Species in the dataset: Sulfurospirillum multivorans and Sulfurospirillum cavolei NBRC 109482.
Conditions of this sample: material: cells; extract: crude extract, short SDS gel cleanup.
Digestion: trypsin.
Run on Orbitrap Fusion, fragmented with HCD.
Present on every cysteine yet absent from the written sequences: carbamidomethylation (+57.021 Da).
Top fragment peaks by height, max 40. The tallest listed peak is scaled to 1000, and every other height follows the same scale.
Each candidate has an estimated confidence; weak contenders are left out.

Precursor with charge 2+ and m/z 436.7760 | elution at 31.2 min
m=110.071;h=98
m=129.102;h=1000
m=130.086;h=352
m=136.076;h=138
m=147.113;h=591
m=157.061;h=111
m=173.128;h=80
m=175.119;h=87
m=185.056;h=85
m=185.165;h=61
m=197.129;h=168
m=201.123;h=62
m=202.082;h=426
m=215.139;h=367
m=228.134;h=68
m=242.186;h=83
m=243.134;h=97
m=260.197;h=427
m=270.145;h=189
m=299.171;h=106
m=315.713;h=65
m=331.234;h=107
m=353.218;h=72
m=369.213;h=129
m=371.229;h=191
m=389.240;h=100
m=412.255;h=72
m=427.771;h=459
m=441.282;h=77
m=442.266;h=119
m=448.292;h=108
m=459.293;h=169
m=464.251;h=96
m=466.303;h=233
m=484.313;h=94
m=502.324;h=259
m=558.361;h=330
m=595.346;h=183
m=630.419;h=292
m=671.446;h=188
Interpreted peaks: 147.11 y1; 260.20 y2; 389.24 y3; 502.32 y4; 630.42 y5; 315.71 y5^2+; 243.13 b2; 371.23 b3; 484.31 b4; 129.10 y1-H2O; 130.09 y1-NH3; 242.19 y2-H2O; 353.22 b3-H2O; 466.30 b4-H2O; 595.35 b5-H2O; 215.14 a2; 427.77 parent-H2O^2+
Best candidate: EIKLELK
How sure: secure
Other possibilities: -
PTMs: none | Elemental formula: C40H73N9O12 | Precursor error: -0.5 ppm | Intensity explained: 61% | Bond coverage: 5 of 6 | From protein: GTPase Obg (obg, A0AA86AJM4) | Species: Sulfurospirillum multivorans | Observed mass: 871.537 Da | Residues the ladder does not order: E1-I2
Probably mixed in: SNIVQALK, 2+, precursor 436.76. Ions: 202.08 b2; 331.23 y3; 459.29 y4; 558.36 y5; 671.45 y6